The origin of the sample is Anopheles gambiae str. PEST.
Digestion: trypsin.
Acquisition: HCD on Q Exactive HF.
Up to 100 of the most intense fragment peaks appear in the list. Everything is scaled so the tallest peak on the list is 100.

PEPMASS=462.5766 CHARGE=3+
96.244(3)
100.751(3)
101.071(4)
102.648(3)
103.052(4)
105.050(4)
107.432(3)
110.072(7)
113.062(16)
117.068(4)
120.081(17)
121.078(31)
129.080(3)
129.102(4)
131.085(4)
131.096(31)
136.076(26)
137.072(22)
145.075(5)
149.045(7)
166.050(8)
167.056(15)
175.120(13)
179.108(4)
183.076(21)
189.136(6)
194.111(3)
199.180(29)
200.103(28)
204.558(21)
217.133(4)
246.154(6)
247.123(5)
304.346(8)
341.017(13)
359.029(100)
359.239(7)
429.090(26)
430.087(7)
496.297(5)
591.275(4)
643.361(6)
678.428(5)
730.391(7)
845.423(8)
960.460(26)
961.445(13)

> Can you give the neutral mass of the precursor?
Using (m/z − 1.00728) × 3, the mass is 1384.708 Da.

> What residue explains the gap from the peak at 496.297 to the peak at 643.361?
Gap 147.064: phenylalanine (F), residue mass 147.068.

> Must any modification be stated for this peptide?
Negative.

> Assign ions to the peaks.
101.071 → Q immonium
110.072 → H immonium
120.081 → F immonium
175.120 → y1
183.076 → b2-NH3
200.103 → b2
246.154 → y2
359.239 → y3
496.297 → y4
643.361 → y5
730.391 → y6
845.423 → y7
960.460 → y8

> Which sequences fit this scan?
AQLIDDSFHLAR (99%)

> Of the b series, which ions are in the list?
b2.

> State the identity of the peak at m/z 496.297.
The ion at m/z 496.297 is y4, corresponding to the last 4 residues (HLAR), charge 1+.

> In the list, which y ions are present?
y1, y2, y3, y4, y5, y6, y7 and y8.